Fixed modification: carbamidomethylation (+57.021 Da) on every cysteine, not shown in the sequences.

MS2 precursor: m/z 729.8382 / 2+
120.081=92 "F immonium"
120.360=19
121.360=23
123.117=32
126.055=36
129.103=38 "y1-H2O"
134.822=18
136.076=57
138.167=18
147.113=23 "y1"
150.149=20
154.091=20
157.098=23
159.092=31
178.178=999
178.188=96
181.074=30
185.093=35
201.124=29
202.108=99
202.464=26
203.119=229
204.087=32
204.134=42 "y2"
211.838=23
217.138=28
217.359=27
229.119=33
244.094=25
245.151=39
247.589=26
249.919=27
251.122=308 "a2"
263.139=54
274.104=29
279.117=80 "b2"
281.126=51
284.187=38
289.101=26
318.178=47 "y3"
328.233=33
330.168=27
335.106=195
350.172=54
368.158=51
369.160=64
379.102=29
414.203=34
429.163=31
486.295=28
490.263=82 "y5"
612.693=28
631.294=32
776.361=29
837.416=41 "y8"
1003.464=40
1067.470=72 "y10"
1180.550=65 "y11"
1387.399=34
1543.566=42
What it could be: {"FMLDDM[+15.9949]SITANGK": "confident, 99%"}
Chemical formula: C61H99N15O22S2 | Calculated mass: 1457.6531 Da | Backbone bonds with an ion: 7 of 12 | Neutral mass: 1457.662 Da

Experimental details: Protein cleavage by trypsin. The mass spectrometer used was Orbitrap Fusion Lumos, with HCD as the fragmentation method.